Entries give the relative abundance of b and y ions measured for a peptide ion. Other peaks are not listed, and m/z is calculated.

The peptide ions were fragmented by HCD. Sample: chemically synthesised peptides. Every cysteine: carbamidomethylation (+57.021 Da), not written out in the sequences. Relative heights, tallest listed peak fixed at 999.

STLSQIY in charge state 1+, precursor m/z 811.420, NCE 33
182.081 620 y1
189.087 448 b2
295.165 551 y2
302.171 827 b3
389.203 999 b4
517.262 758 b5
630.346 379 b6

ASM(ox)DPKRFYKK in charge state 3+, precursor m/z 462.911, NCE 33
147.113 330 y1
159.076 170 b2
275.208 90 y2
421.139 50 b4
438.271 40 y3
483.798 999 y7++
541.311 250 y8++
614.829 260 y9++
658.345 450 y10++
741.441 60 y5
869.536 40 y6
966.588 130 y7
1081.615 40 y8

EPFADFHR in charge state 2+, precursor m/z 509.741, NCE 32
175.119 376 y1
227.103 21 b2
287.640 54 y4++
312.178 365 y2
323.159 172 y5++
396.693 150 y6++
445.219 172 y7++
459.246 870 y3
574.273 967 y4
645.310 999 y5
792.379 945 y6
889.432 32 y7

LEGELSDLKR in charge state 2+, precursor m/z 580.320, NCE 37
175.119 340 y1
243.134 350 b2
300.155 140 b3
303.214 50 y2
309.682 20 y5++
366.224 60 y6++
416.298 330 y3
429.198 40 b4
459.256 70 y8++
523.777 40 y9++
531.325 120 y4
618.357 519 y5
731.441 460 y6
860.484 110 y7
917.505 999 y8
1046.548 250 y9

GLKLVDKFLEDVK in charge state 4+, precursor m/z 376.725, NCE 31
147.113 729 y1
171.113 110 b2
246.181 999 y2
299.208 120 b3
361.208 270 y3
412.292 599 b4
439.753 60 y7++
445.262 30 y11+++
451.279 40 b8++
490.251 230 y4
497.266 150 y8++
507.821 50 b9++
511.360 30 b5
546.800 60 y9++
603.335 340 y5
626.387 40 b6
750.403 290 y6
754.482 30 b7
878.498 30 y7
993.525 60 y8

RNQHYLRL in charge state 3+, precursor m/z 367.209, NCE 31
132.102 258 y1
268.638 175 b4++
271.151 216 b2
288.203 484 y2
350.170 51 b5++
351.208 144 y5++
399.210 824 b3
401.287 566 y3
415.238 82 y6++
472.259 31 y7++
536.269 268 b4
564.350 999 y4
701.409 103 y5